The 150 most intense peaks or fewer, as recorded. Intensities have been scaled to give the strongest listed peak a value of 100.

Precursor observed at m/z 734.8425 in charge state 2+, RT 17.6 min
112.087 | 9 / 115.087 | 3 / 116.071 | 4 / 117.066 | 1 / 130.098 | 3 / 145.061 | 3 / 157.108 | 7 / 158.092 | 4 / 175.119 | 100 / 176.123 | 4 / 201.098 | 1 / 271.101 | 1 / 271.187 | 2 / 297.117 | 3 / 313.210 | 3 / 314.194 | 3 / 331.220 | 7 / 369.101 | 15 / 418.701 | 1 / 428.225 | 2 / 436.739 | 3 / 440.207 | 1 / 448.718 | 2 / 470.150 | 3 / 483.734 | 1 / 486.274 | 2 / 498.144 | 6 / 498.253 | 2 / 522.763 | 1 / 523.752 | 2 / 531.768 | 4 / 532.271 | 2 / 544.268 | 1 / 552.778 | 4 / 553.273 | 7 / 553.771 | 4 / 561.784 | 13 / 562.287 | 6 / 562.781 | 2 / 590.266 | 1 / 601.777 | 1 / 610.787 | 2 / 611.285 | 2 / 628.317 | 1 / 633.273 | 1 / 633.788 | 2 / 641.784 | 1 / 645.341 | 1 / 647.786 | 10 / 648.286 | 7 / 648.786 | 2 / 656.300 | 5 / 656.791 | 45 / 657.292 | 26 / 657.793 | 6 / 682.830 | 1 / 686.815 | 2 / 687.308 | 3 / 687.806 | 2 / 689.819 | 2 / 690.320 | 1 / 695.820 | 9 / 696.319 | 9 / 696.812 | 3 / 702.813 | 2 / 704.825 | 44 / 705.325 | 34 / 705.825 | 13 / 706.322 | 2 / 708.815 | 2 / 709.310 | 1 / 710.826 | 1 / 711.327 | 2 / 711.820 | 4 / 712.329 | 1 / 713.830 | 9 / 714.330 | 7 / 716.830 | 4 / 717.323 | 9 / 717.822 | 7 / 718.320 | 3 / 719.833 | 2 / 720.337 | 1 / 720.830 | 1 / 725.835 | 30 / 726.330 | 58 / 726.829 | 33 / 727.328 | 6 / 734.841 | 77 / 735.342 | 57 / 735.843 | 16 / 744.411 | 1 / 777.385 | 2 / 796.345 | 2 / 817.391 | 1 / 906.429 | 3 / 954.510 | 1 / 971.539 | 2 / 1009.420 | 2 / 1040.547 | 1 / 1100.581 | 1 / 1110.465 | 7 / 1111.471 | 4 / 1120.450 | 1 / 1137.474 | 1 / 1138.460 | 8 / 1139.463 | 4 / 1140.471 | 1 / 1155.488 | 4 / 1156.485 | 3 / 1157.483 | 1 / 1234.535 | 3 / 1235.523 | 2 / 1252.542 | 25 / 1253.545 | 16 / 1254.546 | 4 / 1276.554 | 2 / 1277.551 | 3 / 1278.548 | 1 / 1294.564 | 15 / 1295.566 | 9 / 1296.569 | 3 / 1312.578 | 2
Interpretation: SGSDEVQVGQERR, carrying a sodium ion in place of a proton (+21.982 Da) at an undetermined site [fairly high, 90%]
Protein: Complement C3 (C3, A0A9L0RG95); Protein positions: 1644-1656; Observed mass: 1467.670 Da
Ion assignments:
112.087: Imm-R-17
117.066: a(2)
145.061: b(2)
157.108: y(1)-18
158.092: y(1)-17
175.119: y(1)
176.123: y(1)+i
313.210: y(2)-18
314.194: y(2)-17
331.220: y(2)
369.101: b(4)
428.225: y(7)-17^2
436.739: y(7)^2
470.150: a(5)
486.274: y(8)^2
498.144: b(5)
610.787: y(10)-17^2
611.285: y(10)-17^2+i
628.317: y(5)-17
645.341: y(5)
647.786: b(12)^2
648.286: b(12)^2+i
648.786: b(12)^2+2i
725.835: precursor-18^2
726.330: precursor-17^2
726.829: precursor-17^2+i
727.328: precursor-17^2+2i
734.841: precursor^2
735.342: precursor^2+i
735.843: precursor^2+2i
744.411: y(6)
954.510: y(8)-17
971.539: y(8)
1009.420: b(10)
1100.581: y(9)
1110.465: a(11)
1111.471: a(11)+i
1120.450: b(11)-18
1138.460: b(11)
1139.463: b(11)+i
1140.471: b(11)+2i
1276.554: b(12)-18
1294.564: b(12)
1295.566: b(12)+i
1296.569: b(12)+2i

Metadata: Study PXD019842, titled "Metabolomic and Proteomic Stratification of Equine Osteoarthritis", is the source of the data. Sample source (organism): Equus caballus. Synovial fluid treated with hyaluronidase and filtered; native or ProteoMiner-depleted; trypsin (plus Lys-C for depleted) digestion; nanoLC Q Exactive, 60, 90 or 120 min gradients. The enzyme used for digestion was trypsin. Instrument = Q Exactive.